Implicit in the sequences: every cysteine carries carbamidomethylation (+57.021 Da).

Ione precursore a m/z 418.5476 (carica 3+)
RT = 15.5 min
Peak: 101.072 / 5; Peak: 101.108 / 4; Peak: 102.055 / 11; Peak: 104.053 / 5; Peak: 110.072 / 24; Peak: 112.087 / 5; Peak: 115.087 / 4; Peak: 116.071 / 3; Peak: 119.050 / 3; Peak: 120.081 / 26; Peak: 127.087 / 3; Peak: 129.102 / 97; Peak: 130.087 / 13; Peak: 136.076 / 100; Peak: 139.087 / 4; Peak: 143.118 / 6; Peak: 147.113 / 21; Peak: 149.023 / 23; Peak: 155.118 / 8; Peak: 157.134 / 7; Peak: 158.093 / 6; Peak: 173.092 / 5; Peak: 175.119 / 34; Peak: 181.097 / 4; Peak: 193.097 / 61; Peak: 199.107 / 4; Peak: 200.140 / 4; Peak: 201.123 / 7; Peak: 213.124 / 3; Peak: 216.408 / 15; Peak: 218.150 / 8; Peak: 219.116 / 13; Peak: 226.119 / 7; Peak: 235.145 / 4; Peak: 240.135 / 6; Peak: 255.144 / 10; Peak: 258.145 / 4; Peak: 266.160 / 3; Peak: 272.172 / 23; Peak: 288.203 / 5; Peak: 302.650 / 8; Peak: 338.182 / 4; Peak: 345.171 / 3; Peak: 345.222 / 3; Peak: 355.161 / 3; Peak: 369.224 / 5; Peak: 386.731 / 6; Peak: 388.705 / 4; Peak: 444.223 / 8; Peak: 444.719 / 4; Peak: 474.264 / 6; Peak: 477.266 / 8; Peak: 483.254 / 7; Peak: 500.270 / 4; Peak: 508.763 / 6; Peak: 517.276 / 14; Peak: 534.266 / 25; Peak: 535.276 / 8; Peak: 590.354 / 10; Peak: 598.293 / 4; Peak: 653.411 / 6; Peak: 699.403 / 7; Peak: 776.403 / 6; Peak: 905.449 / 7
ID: GYKENKDFPR (99%)
Mods: none | Molecular formula: C56H84N16O17 | Calculated monoisotopic mass: 1252.6200 Da | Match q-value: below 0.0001 | Organism: Echinococcus multilocularis
Annotated peaks: y1 +R = 175.119, y2 +P = 272.172, y4 +DF = 534.266, y6 +NK = 776.403, y6(2+) = 388.705, y7 +E = 905.449, y8(2+) +K = 517.276, y1-17 = 158.093, y2-17 = 255.144, y7-18(2+) = 444.223, y7-17(2+) = 444.719, y8-17(2+) = 508.763, a2 = 193.097, int. KE-18 = 240.135, int. KE = 258.145, Imm-K = 101.108, Imm-E = 102.055, Imm-R-17 = 112.087, Imm-F = 120.081, Imm-Y = 136.076

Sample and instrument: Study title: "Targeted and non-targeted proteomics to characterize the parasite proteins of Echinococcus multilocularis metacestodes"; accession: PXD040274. Sample organism: Echinococcus multilocularis. The sample: material: metacestode vesicle tissue; method: nanoLC C18, Q Exactive, data-dependent label-free. Digestion: trypsin. Fragment ions were generated by HCD.